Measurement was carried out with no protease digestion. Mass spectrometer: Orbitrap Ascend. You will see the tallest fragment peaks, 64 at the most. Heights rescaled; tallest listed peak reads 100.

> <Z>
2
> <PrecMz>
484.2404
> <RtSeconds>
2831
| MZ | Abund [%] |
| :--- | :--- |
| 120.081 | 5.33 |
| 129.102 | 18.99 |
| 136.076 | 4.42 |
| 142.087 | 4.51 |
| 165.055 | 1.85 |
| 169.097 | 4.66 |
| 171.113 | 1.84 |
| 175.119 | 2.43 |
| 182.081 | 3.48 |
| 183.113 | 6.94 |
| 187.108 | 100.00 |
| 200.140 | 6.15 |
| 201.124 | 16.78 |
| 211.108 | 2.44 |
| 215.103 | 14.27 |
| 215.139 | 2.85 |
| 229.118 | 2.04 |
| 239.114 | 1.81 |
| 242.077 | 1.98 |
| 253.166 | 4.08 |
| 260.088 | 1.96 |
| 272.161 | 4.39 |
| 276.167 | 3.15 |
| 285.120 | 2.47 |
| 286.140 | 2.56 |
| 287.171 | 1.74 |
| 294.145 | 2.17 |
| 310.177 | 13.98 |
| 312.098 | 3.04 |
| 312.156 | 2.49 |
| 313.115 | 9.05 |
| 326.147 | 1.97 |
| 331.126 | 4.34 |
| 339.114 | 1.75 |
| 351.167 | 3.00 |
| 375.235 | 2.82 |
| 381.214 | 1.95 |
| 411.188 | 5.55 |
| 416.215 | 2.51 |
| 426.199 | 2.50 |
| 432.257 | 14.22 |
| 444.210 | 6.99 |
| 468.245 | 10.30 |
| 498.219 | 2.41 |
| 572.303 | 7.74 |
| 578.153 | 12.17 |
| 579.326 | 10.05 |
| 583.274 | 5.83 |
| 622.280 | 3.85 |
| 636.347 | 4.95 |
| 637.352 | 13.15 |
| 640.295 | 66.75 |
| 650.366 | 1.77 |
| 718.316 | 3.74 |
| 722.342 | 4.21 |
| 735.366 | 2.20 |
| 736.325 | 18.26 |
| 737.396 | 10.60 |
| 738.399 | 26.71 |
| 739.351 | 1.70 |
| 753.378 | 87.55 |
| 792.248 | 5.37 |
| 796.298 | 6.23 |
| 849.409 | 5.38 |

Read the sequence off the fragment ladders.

The precursor ion (m/z 484.2404, charge 2+) has a neutral mass of 966.466 Da.

Here is the y series, read from the C-terminus and starting from water plus a proton (19.018):
y1 182.081: +163.063 = Y
y2 310.177: +128.096 = K
y3 381.214: +71.037 = A
y4 468.245: +87.031 = S
y5 583.274: +115.029 = D
y6 640.295: +57.021 = G
y7 753.378: +113.083 = L/I
The last y ion falls 214.10 short of MH+, which corresponds to a gap (could be D + V, in either order)

Together the steps give {214.10}LGDSAKY, with each open stretch written as its mass. L stands for leucine or isoleucine, which have the same mass.

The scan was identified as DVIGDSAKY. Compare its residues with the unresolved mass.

Gap 214.10 -> DV (214.095)
Whole peptide: calculated 966.466 Da, measured 966.466.

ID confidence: 0.99
Peaks accounted for: 136.08 (imm. Y); 171.11 (internal IG); 182.08 (y1); 187.11 (a2); 200.14 (internal AK); 215.10 (b2); 242.08 (internal GDS-H2O); 260.09 (internal GDS); 286.14 (internal IGD); 287.17 (internal SAK); 310.18 (y2); 331.13 (internal GDSA); 381.21 (y3); 468.25 (y4); 583.27 (y5); 622.28 (y6-H2O); 640.30 (y6); 735.37 (y7-H2O); 753.38 (y7)